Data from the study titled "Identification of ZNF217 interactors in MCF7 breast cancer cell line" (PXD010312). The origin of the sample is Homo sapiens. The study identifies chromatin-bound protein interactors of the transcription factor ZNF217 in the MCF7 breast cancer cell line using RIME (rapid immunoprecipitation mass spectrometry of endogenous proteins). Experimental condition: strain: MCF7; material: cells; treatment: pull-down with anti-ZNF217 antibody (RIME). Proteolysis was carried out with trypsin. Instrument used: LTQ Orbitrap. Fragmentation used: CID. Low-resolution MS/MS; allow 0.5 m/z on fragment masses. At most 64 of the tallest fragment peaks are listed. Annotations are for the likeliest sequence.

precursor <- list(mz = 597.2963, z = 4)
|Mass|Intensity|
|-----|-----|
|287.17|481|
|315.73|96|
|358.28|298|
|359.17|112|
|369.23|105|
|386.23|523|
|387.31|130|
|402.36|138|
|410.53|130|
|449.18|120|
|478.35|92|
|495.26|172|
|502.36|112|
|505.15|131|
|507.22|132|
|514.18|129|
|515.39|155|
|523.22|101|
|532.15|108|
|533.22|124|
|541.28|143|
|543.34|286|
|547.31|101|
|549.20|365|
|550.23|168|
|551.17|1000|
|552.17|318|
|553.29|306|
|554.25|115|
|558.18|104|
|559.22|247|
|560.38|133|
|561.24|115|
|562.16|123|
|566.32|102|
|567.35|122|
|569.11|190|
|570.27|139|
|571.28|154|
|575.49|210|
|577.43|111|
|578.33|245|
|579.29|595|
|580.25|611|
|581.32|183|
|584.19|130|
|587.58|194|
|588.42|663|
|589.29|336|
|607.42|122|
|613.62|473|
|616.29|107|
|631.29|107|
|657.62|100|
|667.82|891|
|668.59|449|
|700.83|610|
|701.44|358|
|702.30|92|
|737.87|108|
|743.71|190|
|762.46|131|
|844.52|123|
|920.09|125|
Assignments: y3 +VKR 402.36, y4 +L 515.39, y6 +SV 701.44, y10(2+) 551.17, y16(3+) 613.62, y17(3+) +Y 667.82, y18(3+) +V 700.83, b3 +TGQ 287.17, b4 +V 386.23, b5 +Y 549.20, b10(2+) 579.29, b4 13C 387.31, b5 13C 550.23, y6 13C 702.30
Candidate peptides:
* TGQVYYNTDDEREGGSVLVKR (0.99)
Mods: none | Formula: C101H160N30O37 | Calculated mass: 2385.1561 Da | Explained intensity: 40% | Bonds covered: 8 of 20 | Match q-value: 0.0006 | Protein's organism: Homo sapiens | Neutral mass: 2385.156 Da